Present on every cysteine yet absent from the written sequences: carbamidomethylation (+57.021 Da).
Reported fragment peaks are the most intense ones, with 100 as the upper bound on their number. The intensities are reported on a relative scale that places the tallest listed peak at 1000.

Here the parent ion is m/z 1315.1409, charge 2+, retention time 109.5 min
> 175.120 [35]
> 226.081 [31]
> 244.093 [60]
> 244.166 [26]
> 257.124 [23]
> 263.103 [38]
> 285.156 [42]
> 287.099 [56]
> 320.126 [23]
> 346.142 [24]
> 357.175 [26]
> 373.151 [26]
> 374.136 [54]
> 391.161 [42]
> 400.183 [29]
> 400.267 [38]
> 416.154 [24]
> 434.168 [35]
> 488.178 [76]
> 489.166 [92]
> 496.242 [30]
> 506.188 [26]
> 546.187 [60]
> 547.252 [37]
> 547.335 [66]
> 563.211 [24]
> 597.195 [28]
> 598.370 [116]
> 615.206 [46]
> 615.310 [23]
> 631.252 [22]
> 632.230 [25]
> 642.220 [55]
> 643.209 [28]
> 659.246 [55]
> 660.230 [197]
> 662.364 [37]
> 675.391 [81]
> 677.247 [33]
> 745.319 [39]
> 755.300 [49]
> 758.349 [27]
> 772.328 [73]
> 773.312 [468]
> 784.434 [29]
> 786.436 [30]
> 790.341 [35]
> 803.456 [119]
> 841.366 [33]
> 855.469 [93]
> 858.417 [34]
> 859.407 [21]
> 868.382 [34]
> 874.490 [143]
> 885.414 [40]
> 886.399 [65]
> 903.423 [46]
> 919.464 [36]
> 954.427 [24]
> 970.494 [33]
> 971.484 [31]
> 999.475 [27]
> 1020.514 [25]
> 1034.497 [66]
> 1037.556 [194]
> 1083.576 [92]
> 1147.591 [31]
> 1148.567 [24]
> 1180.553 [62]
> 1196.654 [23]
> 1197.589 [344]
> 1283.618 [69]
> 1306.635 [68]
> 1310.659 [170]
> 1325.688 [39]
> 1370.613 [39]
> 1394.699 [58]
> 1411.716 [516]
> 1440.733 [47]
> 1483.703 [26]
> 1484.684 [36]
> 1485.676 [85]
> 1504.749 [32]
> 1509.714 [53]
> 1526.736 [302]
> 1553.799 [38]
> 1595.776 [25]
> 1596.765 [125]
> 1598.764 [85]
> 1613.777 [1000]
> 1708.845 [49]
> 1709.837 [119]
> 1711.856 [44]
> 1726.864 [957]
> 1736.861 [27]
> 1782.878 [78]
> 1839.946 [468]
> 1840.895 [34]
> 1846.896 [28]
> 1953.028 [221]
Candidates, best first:
1. QDFDGNLLLSDTLCYAQQFRPK	confident
Mods: only the fixed ones | Calculated monoisotopic mass: 2628.2642 Da | Share of listed intensity explained: 78% | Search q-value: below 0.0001 | Stretches of unproven order: Q1-D2, P21-K22
Peak assignments: 226.08 -> b2-H2O, 244.09 -> b2, 244.17 -> y2, 257.12 -> int. QQ, 263.10 -> int. DF, 285.16 -> int. GNL, 287.10 -> int. DGN, 320.13 -> int. FDG, 373.15 -> b3-H2O, 374.14 -> b3-NH3, 391.16 -> b3, 400.18 -> int. DGNL, 400.27 -> y3, 434.17 -> int. FDGN, 488.18 -> b4-H2O, 489.17 -> b4-NH3, 506.19 -> b4, 546.19 -> b5-NH3, 547.34 -> y4, 563.21 -> b5, 659.25 -> b6-H2O, 660.23 -> b6-NH3, 675.39 -> y5, 677.25 -> b6, 772.33 -> b7-H2O, 773.31 -> b7-NH3, 786.44 -> y6-NH3, 790.34 -> b7, 803.46 -> y6, 874.49 -> y7, 885.41 -> b8-H2O, 886.40 -> b8-NH3, 903.42 -> b8, 999.48 -> b9-NH3, 1037.56 -> y8, 1180.55 -> y9-NH3, 1197.59 -> y9, 1306.64 -> prec-NH3 2+, 1310.66 -> y10, 1394.70 -> y11-NH3, 1411.72 -> y11, 1509.71 -> y12-NH3, 1526.74 -> y12, 1595.78 -> y13-H2O, 1596.77 -> y13-NH3, 1613.78 -> y13, 1708.85 -> y14-H2O, 1709.84 -> y14-NH3, 1726.86 -> y14, 1839.95 -> y15, 1953.03 -> y16

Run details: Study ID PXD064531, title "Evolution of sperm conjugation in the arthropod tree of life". Experimental condition: organism: Cuerna striata; material: spermatostyles (pooled from several males); extract: SDS-PAGE gel slice, in-gel tryptic digest; fraction: gel slice 2. Proteolysis: trypsin. The instrument in this experiment was Orbitrap Fusion Lumos.